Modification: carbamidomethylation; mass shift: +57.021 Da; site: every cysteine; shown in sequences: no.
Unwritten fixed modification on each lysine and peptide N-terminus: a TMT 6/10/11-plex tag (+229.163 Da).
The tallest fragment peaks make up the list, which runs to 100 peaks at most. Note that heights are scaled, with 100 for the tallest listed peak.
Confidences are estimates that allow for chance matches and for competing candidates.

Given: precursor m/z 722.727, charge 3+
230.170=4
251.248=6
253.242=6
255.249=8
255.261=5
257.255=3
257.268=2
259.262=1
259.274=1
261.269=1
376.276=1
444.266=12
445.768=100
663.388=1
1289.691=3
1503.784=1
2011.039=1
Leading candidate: WKENTGDVDSAEK
Confidence: 0.90
Modifications: only the fixed ones
Calculated monoisotopic mass: 2165.1573 Da
Cleavages seen: 3 of 12
Protein: Glycerate kinase (A0A3Q2CIU7)
Organism: Cyprinodon variegatus
Neutral mass: 2165.159 Da
Order not fixed by the main ion series: W1-D7, V8-D9, S10-E12
Matched peaks: 230.170 cleaved tag, 1289.691 b7, 1503.784 b9, 663.388 y4, 376.276 y1

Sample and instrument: Biological source: Cyprinodon variegatus. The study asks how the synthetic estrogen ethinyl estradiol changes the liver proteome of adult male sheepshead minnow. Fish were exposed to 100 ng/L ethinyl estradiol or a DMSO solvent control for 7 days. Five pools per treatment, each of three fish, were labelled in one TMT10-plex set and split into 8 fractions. Experimental condition: run type: fraction series; material: liver; sex: male; TMT mix: 5 ethinyl estradiol 100 ng/L pools and 5 solvent control (DMSO) pools; time: 7 days exposure. Proteolysis: trypsin. The peptides were measured on LTQ Orbitrap Elite.